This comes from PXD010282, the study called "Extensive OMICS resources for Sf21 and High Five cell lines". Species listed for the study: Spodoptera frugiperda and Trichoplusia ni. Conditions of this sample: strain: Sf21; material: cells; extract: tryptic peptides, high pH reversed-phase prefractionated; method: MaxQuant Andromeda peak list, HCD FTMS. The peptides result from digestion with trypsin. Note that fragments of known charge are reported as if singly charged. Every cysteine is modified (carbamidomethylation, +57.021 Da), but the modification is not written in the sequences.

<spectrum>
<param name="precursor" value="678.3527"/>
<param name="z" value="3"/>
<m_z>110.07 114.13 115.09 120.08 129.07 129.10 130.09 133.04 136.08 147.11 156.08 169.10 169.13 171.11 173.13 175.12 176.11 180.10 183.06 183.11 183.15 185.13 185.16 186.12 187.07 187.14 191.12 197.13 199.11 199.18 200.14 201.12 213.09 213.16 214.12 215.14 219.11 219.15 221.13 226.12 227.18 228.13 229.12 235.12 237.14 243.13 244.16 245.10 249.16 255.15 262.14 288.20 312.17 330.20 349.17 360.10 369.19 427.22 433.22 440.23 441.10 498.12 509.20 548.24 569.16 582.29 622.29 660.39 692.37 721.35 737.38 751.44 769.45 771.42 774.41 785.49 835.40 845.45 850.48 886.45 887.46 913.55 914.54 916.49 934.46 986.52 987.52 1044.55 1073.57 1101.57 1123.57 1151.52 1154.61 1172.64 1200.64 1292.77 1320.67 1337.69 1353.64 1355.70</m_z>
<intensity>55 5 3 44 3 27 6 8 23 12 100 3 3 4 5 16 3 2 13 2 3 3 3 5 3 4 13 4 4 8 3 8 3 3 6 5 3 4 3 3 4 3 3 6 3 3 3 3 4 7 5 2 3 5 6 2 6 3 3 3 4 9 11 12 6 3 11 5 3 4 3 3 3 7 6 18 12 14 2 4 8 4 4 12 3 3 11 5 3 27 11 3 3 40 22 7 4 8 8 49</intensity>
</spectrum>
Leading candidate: KLPTVETLGCVNVICSDK, probability 90%
Chemical formula: C86H149N23O29S2 | Calculated mass: 2032.0333 Da | Intensity explained: 14% | Backbone bonds with an ion: 10 of 17 | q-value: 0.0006 | Order not shown by the fragments: K1-T7, G9-C10
Explained peaks: {"y1-18": 129.10, "y1-17": 130.09, "immonium C(cam)": 133.04, "y1": 147.11, "y2": 262.14, "y3": 349.17, "y4": 509.20, "y5": 622.29, "y6": 721.35, "b7-18": 751.44, "b7": 769.45, "y7": 835.40, "b16(2+)": 886.45, "y8": 934.46, "y10": 1151.52}